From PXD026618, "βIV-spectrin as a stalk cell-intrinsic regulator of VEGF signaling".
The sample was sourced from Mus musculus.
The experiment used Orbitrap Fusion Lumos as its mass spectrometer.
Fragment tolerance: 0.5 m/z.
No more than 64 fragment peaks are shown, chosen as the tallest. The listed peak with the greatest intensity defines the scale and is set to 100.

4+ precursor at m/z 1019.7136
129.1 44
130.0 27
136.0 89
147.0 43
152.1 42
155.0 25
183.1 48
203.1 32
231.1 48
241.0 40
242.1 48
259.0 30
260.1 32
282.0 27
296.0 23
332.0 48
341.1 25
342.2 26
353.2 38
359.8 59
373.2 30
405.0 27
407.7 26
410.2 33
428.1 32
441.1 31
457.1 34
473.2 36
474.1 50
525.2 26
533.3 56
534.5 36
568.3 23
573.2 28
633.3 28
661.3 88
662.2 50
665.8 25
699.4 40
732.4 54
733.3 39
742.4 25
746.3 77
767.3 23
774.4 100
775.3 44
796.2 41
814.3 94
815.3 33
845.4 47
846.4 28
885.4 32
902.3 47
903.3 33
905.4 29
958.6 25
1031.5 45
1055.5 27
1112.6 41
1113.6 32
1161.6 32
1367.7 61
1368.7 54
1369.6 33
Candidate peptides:
1. RTFQQIQEEEDDDYPGSYS[Phospho]PQDPSAGPLLTEELIK (confidence 0.70)
2. RTFQQIQEEEDDDYPGS[Phospho]YSPQDPSAGPLLTEELIK (confidence 0.20)
Source protein: Regulation of nuclear pre-mRNA domain-containing protein 1B (Rprd1b, Q9CSU0)
Residues: 148-182
Measured neutral mass: 4074.825 Da
Fragment assignments (best match):
774.4,b6
136.0,imm(Y)
661.3,b5
1367.7,y13
533.3,b4
732.4,y6
1368.7,y13 iso1
662.2,b5 iso1
242.1,y2-H2O
902.3,b7
845.4,y7
1031.5,b8
775.3,b6 iso1
129.1,a1 or y1-H2O
147.0,y1
1112.6,y10
903.3,b7 iso1
1113.6,y10 iso1
885.4,b7-NH3
203.1,b3++
260.1,y2
373.2,y3
633.3,a5
846.4,y7 iso1
1055.5,y9
405.0,b3
958.6,y8
742.4,y14++